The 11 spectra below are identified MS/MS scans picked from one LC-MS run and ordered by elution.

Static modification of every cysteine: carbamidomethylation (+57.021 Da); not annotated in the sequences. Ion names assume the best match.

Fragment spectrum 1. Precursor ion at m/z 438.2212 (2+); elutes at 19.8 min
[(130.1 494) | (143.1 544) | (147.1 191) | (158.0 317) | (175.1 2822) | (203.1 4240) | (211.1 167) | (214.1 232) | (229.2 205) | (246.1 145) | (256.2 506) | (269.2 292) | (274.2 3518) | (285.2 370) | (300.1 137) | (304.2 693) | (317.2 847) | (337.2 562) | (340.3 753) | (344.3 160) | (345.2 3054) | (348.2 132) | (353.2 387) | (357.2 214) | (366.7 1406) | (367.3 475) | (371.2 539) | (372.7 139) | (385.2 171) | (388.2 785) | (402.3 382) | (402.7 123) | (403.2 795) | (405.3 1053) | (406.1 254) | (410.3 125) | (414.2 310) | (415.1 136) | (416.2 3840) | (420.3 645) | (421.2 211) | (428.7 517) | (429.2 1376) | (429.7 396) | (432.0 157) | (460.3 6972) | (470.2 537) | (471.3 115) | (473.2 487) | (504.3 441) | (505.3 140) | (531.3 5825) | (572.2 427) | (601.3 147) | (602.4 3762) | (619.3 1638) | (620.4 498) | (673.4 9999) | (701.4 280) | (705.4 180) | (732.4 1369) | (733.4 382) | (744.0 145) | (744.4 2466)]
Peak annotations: 304.2 is y2, 403.2 is y3, 460.3 is y4, 531.3 is y5, 602.4 is y6, 673.4 is y7, 337.2 is y7++, 744.4 is y8, 203.1 is b2, 274.2 is b3, 345.2 is b4, 416.2 is b5, 473.2 is b6, 572.2 is b7, 701.4 is b8, 158.0 is y1-NH3, 256.2 is b3-H2O, 317.2 is a4, 388.2 is a5, 175.1 is y1 or a2, 429.2 is p-H2O++
Suggested sequence: MAAAAGVER
How sure: 99%
Mass error: -6.0 ppm

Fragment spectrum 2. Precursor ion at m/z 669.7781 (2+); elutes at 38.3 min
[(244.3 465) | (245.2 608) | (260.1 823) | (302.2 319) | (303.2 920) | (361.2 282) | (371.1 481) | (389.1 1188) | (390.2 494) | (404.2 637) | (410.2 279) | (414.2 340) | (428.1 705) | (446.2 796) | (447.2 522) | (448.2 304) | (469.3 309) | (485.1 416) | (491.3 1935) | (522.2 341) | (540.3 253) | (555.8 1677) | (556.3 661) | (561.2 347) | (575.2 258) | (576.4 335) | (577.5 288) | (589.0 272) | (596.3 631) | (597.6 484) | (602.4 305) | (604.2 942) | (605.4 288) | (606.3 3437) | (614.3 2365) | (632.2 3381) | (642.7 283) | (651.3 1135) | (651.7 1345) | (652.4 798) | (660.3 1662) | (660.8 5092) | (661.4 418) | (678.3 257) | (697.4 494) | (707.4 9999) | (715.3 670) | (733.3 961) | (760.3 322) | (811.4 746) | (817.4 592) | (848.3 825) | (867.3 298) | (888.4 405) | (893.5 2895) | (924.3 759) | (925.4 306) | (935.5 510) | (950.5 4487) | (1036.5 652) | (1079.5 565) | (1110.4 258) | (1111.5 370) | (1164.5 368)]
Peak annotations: 303.2 is y3, 404.2 is y4, 491.3 is y5, 606.3 is y6, 707.4 is y7, 893.5 is y8, 950.5 is y9, 1079.5 is y10, 540.3 is y10++, 260.1 is b3, 389.1 is b4, 446.2 is b5, 632.2 is b6, 733.3 is b7, 848.3 is b8, 935.5 is b9, 1036.5 is b10, 1164.5 is b12, 371.1 is b4-H2O, 428.1 is b5-H2O, 614.3 is b6-H2O, 715.3 is b7-H2O, 361.2 is a4, 604.2 is a6, 660.8 is p-H2O++
Suggested sequence: SGDEGWTDSTGAR
How sure: 99%
Mass error: -5.0 ppm

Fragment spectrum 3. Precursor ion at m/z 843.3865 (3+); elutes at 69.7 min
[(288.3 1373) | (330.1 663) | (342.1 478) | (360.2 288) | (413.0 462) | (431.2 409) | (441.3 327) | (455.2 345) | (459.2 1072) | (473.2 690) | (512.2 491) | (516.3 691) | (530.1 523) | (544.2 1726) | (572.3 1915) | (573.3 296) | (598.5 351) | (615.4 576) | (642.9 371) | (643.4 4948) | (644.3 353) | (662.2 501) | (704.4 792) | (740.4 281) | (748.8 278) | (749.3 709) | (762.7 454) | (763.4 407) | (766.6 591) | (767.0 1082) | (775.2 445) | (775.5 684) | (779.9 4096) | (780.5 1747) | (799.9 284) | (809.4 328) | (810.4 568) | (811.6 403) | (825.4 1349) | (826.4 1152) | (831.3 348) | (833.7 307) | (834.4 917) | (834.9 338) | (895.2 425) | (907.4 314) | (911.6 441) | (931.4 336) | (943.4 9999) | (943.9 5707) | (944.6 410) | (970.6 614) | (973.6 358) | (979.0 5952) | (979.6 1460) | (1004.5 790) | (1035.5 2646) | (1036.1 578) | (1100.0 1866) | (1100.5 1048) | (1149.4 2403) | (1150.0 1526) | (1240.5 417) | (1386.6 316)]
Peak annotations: 749.3 is y7, 907.4 is y9, 1004.5 is y10, 779.9 is y15++, 943.4 is y18++, 979.0 is y19++, 1035.5 is y20++, 1100.0 is y21++, 1149.4 is y22++, 767.0 is y22+++, 330.1 is b3, 459.2 is b4, 572.3 is b5, 643.4 is b6, 740.4 is b7, 441.3 is b4-H2O, 573.3 is b5 13C
Suggested sequence: VMVEIAPDDPRGEDPASGEVDSSR
How sure: 90%
Mass error: -4.7 ppm

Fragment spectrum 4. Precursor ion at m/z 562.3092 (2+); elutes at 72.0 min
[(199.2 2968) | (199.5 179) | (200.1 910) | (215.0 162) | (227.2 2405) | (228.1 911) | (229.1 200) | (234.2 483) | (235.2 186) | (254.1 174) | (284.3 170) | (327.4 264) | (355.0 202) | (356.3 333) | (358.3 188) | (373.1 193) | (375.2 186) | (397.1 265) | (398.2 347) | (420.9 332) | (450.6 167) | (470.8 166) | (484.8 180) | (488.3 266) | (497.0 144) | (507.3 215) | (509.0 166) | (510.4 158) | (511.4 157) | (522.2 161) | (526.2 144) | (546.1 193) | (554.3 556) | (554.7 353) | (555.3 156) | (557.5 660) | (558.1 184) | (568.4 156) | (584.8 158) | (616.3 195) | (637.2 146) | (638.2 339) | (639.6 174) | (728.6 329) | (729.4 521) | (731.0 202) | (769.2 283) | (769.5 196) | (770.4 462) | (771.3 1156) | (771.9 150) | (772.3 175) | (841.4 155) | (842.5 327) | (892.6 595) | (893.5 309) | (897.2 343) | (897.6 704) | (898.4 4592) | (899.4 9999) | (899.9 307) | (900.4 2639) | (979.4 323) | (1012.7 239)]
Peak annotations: 234.2 is y2, 397.1 is y3, 638.2 is y5, 420.9 is y7++, 897.6 is y8, 227.2 is b2, 355.0 is b4, 199.2 is a2, 327.4 is a4
Suggested sequence: IIGAMQLYSK
How sure: 99%
Mass error: -6.1 ppm

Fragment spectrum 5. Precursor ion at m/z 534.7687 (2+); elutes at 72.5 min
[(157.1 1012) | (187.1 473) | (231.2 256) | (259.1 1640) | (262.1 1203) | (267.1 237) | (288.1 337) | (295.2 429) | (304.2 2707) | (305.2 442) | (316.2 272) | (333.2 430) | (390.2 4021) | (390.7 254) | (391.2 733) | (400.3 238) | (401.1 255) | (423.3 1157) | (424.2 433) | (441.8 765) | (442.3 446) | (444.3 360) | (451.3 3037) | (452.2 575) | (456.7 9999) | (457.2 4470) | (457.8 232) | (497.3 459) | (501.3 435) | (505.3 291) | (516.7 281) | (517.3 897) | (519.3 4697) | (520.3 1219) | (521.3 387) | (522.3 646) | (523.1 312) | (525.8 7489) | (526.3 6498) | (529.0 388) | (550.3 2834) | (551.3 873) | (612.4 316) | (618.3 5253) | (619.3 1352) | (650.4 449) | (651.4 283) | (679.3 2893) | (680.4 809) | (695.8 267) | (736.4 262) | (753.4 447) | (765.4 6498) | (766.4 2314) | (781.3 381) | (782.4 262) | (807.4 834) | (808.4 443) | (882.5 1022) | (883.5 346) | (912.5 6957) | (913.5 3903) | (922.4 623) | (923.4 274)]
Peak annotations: 262.1 is y2, 333.2 is y3, 390.2 is y4, 519.3 is y5, 618.3 is y6, 765.4 is y7, 912.5 is y8, 456.7 is y8++, 157.1 is b2, 304.2 is b3, 451.3 is b4, 550.3 is b5, 679.3 is b6, 736.4 is b7, 807.4 is b8, 922.4 is b9, 316.2 is y3-NH3, 501.3 is y5-H2O, 423.3 is a4, 522.3 is a5, 525.8 is p-H2O++, 452.2 is b4 13C, 520.3 is y5 13C, 551.3 is b5 13C, 619.3 is y6 13C, 680.4 is b6 13C, 766.4 is y7 13C, 808.4 is b8 13C, 913.5 is y8 13C, 923.4 is b9 13C
Suggested sequence: GVFFVEGADK
How sure: 99%
Mass error: -5.5 ppm

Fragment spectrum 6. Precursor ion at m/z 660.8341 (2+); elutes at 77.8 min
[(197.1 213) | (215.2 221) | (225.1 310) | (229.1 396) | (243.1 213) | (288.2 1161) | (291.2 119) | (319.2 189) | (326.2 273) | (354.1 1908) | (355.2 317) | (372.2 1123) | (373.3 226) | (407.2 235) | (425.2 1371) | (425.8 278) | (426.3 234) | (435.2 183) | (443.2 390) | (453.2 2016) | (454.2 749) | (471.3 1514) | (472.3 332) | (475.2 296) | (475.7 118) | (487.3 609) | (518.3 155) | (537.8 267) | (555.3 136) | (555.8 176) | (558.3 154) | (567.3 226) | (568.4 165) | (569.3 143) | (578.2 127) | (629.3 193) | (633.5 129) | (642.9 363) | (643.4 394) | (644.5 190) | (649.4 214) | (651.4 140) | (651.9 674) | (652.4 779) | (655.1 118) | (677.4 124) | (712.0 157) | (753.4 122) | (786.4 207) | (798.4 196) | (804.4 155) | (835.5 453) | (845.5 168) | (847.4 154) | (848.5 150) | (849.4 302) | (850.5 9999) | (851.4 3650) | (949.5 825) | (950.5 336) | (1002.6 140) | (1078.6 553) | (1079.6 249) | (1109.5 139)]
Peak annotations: 291.2 is y3, 567.3 is y5, 850.5 is y8, 425.8 is y8++, 949.5 is y9, 475.2 is y9++, 1078.6 is y10, 243.1 is b2, 372.2 is b3, 471.3 is b4, 225.1 is b2-H2O, 354.1 is b3-H2O, 453.2 is b4-H2O, 849.4 is b8-H2O, 215.2 is a2, 443.2 is a4, 651.9 is p-H2O++, 373.3 is b3 13C, 472.3 is b4 13C, 851.4 is y8 13C, 950.5 is y9 13C, 1079.6 is y10 13C
Suggested sequence: ELEVPGELYGSK
How sure: 99%
Mass error: -5.5 ppm

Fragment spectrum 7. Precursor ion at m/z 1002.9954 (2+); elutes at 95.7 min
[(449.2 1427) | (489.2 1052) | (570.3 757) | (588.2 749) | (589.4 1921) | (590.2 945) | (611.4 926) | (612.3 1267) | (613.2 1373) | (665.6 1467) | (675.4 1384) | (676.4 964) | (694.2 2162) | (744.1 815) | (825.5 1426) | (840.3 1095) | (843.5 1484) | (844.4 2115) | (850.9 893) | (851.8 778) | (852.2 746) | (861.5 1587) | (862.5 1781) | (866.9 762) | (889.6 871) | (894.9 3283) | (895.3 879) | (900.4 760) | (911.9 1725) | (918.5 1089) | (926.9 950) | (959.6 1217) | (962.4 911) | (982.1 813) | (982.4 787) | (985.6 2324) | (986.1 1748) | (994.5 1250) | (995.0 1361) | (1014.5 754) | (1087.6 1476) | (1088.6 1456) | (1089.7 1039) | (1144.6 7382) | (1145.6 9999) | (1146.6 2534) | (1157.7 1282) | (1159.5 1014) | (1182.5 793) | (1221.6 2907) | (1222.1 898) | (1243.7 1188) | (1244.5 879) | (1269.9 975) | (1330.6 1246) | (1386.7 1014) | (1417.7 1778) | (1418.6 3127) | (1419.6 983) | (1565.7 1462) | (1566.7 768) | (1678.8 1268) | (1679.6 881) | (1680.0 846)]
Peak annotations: 489.2 is y5, 1087.6 is y10, 1144.6 is y11, 1243.7 is y12, 861.5 is b8, 918.5 is b9, 843.5 is b8-H2O, 900.4 is b9-H2O, 675.4 is b6 or y7, 1330.6 is y13 or b12, 1417.7 is y14 or b13, 1244.5 is y12 13C
Suggested sequence: EVLVM[Oxidation]SSVGPWESVGGDIK
How sure: 90%
Mass error: -5.6 ppm

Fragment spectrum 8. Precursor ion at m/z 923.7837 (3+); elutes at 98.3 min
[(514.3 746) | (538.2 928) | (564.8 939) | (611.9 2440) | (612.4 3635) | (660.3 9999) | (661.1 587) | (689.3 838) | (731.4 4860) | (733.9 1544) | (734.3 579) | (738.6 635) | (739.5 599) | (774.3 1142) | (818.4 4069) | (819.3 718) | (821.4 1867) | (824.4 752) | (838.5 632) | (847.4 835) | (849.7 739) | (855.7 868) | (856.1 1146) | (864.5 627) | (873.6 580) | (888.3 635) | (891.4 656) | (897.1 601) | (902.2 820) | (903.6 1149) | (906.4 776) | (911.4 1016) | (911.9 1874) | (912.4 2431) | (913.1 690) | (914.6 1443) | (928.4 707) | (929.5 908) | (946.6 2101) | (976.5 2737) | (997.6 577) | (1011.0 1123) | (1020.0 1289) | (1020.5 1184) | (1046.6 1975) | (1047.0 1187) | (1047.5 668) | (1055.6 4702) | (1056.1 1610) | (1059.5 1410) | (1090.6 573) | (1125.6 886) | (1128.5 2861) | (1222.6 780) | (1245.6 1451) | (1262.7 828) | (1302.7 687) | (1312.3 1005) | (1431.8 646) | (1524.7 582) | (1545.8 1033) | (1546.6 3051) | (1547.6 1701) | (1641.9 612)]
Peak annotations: 660.3 is y6, 731.4 is y7, 818.4 is y8, 946.6 is y9, 1059.5 is y10, 1245.6 is y11, 1431.8 is y13, 1641.9 is y15, 821.4 is y15++, 997.6 is b9, 1128.5 is b10, 564.8 is b10++, 1524.7 is b14, 856.1 is b15++, 912.4 is b16++, 976.5 is b17++, 1020.0 is b18++, 1055.6 is b19++, 1262.7 is b23++, 1312.3 is b24++, 928.4 is y9-H2O, 929.5 is y9-NH3, 661.1 is b12-H2O++, 903.6 is b16-H2O++, 1011.0 is b18-H2O++, 1046.6 is b19-H2O++, 847.4 is b15-NH3++ or b15-H2O++, 819.3 is y8 13C
Suggested sequence: RPSLQGQTEMPIGEWLQSAPSDDVK
How sure: 90%
Mass error: -5.3 ppm

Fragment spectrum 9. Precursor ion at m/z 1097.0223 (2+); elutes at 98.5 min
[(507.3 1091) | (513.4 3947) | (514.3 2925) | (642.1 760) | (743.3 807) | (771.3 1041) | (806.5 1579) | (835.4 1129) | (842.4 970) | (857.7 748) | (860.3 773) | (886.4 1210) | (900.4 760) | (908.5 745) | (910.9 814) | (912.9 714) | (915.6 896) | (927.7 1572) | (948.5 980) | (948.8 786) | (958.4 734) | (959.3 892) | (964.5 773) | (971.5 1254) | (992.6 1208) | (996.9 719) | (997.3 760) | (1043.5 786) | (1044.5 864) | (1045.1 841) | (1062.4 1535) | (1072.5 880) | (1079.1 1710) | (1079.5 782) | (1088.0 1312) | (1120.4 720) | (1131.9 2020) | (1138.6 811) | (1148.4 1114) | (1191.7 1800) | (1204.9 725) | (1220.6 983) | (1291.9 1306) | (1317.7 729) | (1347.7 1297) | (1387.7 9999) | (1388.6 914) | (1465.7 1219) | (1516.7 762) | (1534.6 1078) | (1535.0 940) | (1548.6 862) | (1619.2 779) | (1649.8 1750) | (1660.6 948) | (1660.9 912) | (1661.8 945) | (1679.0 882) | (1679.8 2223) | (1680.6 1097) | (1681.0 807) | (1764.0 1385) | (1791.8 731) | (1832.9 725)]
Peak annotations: 507.3 is y5, 835.4 is y8, 948.5 is y9, 1062.4 is y10, 1191.7 is y11, 1387.7 is y13, 1534.6 is y14, 1649.8 is y15, 1764.0 is y16, 806.5 is b7, 1044.5 is y10-H2O, 1516.7 is y14-H2O, 642.1 is b6-NH3, 886.4 is b8-NH3, 1088.0 is p-H2O++, 1388.6 is y13 13C
Suggested sequence: WATANDFPVENIVNDGTTTK
How sure: 90%
Mass error: -3.9 ppm

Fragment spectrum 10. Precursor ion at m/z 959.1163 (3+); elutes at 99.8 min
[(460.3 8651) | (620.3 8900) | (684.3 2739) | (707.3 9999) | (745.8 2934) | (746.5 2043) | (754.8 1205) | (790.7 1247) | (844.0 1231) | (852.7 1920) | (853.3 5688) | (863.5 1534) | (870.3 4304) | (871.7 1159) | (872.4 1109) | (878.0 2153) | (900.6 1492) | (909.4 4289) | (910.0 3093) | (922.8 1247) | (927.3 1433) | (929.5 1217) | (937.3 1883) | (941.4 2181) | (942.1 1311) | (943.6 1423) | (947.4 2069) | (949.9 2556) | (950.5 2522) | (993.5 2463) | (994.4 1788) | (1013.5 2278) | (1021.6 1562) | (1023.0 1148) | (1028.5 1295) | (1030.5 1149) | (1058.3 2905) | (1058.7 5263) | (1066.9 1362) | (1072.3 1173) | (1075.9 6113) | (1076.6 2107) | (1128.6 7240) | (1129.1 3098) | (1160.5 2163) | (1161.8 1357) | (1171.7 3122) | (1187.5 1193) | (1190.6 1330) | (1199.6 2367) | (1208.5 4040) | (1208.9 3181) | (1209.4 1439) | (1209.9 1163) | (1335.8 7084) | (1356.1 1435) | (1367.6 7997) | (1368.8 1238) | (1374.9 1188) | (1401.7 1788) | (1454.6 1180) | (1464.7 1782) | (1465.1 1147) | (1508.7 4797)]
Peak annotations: 460.3 is y4, 620.3 is y5, 707.3 is y6, 870.3 is y7, 1171.7 is y10, 1367.6 is y12, 684.3 is y12++, 1454.6 is y13, 1013.5 is b9, 1160.5 is b10, 1508.7 is b13, 754.8 is b13++, 909.4 is b16++, 1128.6 is b20++, 1208.5 is b21++, 844.0 is b15-H2O++, 1199.6 is b21-H2O++, 1356.1 is b24-H2O++, 853.3 is b15++ or y7-NH3, 900.6 is b16-H2O++ or b8
Suggested sequence: MVAQGYHILFCTSPVLTSYSCPSEK
How sure: 90%
Mass error: -4.2 ppm

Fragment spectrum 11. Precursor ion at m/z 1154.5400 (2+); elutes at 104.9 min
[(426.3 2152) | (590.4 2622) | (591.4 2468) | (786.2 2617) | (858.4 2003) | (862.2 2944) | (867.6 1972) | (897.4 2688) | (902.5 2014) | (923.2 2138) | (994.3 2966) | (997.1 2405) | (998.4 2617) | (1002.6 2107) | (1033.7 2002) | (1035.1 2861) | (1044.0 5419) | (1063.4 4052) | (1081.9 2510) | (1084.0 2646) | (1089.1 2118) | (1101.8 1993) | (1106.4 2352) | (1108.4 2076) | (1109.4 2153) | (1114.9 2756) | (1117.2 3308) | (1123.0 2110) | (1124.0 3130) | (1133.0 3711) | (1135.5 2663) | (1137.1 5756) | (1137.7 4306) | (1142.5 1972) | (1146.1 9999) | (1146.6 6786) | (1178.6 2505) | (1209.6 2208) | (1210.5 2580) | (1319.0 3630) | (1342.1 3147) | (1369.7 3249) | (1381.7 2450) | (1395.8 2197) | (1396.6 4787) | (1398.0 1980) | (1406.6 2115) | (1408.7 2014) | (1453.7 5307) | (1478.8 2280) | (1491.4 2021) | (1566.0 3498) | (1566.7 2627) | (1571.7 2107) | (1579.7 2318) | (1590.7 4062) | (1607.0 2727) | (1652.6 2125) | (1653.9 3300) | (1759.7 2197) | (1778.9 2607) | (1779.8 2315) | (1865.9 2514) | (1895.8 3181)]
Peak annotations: 590.4 is y5, 994.3 is y8, 1108.4 is y9, 1209.6 is y10, 1395.8 is y11, 1566.0 is y13, 1652.6 is y14
Suggested sequence: QGEVLESLGWTNYQLGDNER
How sure: 90%
Mass error: -4.9 ppm

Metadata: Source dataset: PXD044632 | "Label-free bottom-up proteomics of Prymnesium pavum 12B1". Material from Prymnesium parvum was analysed. Recorded for this sample: strain: 12B1; material: lyophilized cell pellet; extract: tryptic peptides (urea/SDS lysate). Peptides were generated by digestion with trypsin. MS instrument: Orbitrap Fusion | fragmentation: CID. MS2 resolution: low (0.5 m/z tolerance).